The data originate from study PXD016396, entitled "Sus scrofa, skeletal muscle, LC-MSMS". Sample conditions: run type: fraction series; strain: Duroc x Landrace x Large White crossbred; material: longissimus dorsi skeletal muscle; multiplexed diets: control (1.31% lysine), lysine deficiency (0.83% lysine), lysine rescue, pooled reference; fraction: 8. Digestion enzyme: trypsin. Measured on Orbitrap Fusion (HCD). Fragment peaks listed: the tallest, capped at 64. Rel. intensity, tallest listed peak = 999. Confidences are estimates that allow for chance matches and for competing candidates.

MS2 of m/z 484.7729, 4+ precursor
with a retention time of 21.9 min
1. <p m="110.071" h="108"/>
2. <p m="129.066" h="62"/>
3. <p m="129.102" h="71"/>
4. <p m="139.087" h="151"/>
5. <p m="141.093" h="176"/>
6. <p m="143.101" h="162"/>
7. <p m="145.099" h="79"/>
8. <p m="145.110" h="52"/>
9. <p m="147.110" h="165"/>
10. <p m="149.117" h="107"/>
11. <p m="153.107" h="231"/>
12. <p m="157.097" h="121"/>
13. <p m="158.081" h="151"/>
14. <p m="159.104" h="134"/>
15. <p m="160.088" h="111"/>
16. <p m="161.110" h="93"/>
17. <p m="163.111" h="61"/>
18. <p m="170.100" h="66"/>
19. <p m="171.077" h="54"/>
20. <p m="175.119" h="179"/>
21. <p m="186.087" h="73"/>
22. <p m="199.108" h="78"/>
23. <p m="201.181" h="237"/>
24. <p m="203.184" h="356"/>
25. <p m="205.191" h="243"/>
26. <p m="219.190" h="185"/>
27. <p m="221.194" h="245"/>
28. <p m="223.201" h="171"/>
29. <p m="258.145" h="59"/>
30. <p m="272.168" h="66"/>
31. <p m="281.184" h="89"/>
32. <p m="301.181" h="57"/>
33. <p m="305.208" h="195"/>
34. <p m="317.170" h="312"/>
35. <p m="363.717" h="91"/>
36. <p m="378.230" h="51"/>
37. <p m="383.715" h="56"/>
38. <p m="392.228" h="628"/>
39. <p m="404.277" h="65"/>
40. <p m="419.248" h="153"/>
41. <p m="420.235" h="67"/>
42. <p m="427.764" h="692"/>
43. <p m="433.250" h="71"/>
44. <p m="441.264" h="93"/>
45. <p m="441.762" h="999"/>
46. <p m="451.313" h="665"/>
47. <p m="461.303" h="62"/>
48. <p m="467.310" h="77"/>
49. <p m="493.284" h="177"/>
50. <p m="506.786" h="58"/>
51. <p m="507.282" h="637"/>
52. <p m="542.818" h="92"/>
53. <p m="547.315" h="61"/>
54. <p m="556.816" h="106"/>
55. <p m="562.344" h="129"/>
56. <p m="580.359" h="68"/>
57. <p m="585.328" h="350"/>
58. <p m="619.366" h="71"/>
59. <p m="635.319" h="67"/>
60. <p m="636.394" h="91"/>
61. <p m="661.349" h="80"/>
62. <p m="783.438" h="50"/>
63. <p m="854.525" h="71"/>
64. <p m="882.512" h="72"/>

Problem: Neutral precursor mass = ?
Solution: 1935.062 Da [(m/z − 1.00728) × 4].

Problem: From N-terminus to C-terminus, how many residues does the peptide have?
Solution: A total of 12 residues.

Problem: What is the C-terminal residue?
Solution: K (lysine).

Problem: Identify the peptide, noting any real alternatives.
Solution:
#1 [+304.2054]-RHQGVMVGMGQK[+304.2054]: secure

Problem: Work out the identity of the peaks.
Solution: 441.76 (b5++) | 451.31 (y1) | 507.28 (b6++) | 392.23 (b4++) | 585.33 (b8++) | 562.34 (y2-NH3) | 157.10 (internal-GV) | 110.07 (immonium H) | 556.82 (b7++) | 636.39 (y3) | 363.72 (b3++) | 661.35 (y10-NH3++) | 186.09 (internal-QG) | 882.51 (b5) | 854.53 (a5) | 433.25 (b5-NH3++) | 619.37 (y3-NH3) | 129.10 (internal-GV-CO) | 580.36 (b2-H2O) | 383.72 (b4-NH3++)

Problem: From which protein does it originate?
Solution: Actin, alpha skeletal muscle (ACTA1, P68137), residues 41 to 52 (not unique: other genes encoding it, 29).

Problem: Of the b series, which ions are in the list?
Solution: b3, b4, b5, b6, b7 and b8.

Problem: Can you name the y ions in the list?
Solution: y1 and y3.